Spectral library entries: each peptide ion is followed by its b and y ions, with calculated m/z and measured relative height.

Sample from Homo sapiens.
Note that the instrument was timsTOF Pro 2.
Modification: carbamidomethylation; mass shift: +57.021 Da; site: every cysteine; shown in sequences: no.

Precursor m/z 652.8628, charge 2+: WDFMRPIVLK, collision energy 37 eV
725.503 100 y6
736.324 13 b5
946.460 83 b7
1003.612 25 y8
1045.529 52 b8
1118.639 61 y9
1158.613 27 b9

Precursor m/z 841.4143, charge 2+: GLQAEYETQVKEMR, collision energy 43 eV
299.171 100 b3
370.208 27 b4
499.251 41 b5
563.297 41 y4
662.314 28 b6
790.424 37 y6
891.472 22 y7
892.405 25 b8
1020.514 30 y8
1183.578 20 y9
1312.620 14 y10
1383.657 35 y11

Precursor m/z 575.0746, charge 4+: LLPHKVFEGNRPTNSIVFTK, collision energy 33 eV
248.160 40 y2
395.229 40 y3
418.263 33 b7^2+
494.297 100 y4
589.382 39 b5
667.365 44 y12^2+
731.886 67 y13^2+
805.420 62 y14^2+
808.456 45 y7
845.955 33 b15^2+
854.954 87 y15^2+
909.504 29 y8
919.002 36 y16^2+
1006.557 15 y9

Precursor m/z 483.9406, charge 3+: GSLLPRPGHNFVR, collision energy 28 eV
258.145 27 b3
371.229 42 b4
540.297 100 y9^2+
588.817 36 b11^2+
596.839 46 y10^2+
653.381 74 y11^2+
729.379 36 y6
826.432 42 y7
915.516 28 b9

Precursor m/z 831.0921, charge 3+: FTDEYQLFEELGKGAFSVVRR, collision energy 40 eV
249.123 61 b2
364.150 56 b3
493.193 37 b4
529.357 28 y4
595.362 60 y11^2+
616.389 28 y5
656.256 26 b5
659.883 45 y12^2+
724.404 32 y13^2+
784.315 50 b6
797.939 91 y14^2+
829.391 29 b14^2+
854.481 68 y15^2+
891.516 15 y8
897.399 24 b7
918.510 26 y16^2+
1000.042 100 y17^2+
1064.563 65 y18^2+
1076.632 27 y10
1122.076 65 y19^2+
1189.716 12 y11
1594.870 5 y14

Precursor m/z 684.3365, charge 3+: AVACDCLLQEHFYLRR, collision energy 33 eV
574.802 93 y8^2+
631.344 58 y9^2+
687.886 38 y10^2+
754.436 9 y5
767.901 45 y11^2+
825.414 53 y12^2+
891.495 27 y6
905.430 100 y13^2+
940.948 96 y14^2+

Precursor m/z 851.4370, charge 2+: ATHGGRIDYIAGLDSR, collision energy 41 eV
262.151 91 y2
547.283 92 y5
580.295 100 b6
618.321 44 y6
808.406 62 b8
894.468 35 y8
1440.723 50 b14

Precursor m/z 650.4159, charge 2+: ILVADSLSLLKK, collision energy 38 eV
227.175 94 b2
326.244 28 b3
388.292 95 y3
501.376 55 y4
588.408 70 y5
701.492 46 y6
788.524 51 y7
799.456 33 b8
903.551 67 y8
974.588 88 y9
1073.656 100 y10
1186.741 51 y11

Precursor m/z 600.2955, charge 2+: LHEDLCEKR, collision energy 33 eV
251.150 47 b2
380.193 71 b3
495.220 58 b4
592.287 100 y4
705.371 64 y5
768.334 49 b6
820.398 80 y6
897.377 25 b7
949.441 41 y7
1025.472 71 b8
1086.500 42 y8

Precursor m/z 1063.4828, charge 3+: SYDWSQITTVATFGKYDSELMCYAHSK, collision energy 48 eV
251.103 50 b2
366.130 43 b3
371.204 12 y3
442.241 29 y4
552.209 42 b4
605.304 48 y5
639.241 11 b5
767.299 35 b6
843.412 5 b15^2+
844.874 45 y14^2+
880.384 34 b7
896.375 31 y7
918.408 38 y15^2+
968.932 29 y16^2+
981.431 26 b8
1004.451 28 y17^2+
1009.459 49 y8
1053.985 100 y18^2+
1104.509 53 y19^2+
1147.037 44 b20^2+
1155.032 49 y20^2+
1211.574 76 y21^2+
1212.557 63 b21^2+
1275.604 52 y22^2+
1319.120 21 y23^2+
1412.159 21 y24^2+
1469.673 31 y25^2+
1557.722 15 b14